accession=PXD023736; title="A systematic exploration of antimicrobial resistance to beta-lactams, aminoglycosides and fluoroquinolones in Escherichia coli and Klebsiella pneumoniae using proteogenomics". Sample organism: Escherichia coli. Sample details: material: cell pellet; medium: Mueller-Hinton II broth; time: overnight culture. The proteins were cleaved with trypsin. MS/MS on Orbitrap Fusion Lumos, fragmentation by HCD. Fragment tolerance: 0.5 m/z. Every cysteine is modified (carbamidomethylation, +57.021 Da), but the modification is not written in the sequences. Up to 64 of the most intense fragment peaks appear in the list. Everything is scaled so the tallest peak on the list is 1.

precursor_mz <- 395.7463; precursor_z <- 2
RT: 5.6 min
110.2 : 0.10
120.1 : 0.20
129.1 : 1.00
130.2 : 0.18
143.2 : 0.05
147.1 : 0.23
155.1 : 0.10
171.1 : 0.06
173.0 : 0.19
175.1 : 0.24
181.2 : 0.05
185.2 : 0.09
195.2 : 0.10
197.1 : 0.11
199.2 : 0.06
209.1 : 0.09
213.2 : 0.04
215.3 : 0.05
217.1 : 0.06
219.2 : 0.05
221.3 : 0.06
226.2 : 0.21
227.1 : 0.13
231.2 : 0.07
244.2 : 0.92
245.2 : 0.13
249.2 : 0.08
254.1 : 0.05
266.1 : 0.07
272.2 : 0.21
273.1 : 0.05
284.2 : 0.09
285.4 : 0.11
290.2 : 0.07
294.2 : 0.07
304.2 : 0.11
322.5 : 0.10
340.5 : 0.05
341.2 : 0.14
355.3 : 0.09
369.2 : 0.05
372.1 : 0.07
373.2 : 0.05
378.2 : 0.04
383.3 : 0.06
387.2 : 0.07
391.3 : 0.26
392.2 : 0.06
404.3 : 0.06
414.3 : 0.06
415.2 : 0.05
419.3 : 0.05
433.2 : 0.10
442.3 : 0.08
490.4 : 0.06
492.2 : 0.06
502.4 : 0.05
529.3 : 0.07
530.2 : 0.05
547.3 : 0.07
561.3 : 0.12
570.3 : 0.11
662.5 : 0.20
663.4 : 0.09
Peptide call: KTAVFPK
Probability correct: 99%
Mods: none
Intensity explained: 47%
From protein: Anaerobic ribonucleoside-triphosphate reductase (nrdD, P28903)
Residues: 323-329
Assigned peaks:
120.1 → immonium F
129.1 → y1-H2O
147.1 → y1
213.2 → b2-NH3
226.2 → y2-H2O
244.2 → y2
284.2 → b3-NH3
383.3 → b4-NH3
391.3 → y3
392.2 → y3 M+1
490.4 → y4
529.3 → b5-H2O
547.3 → b5
561.3 → y5
662.5 → y6
663.4 → y6 M+1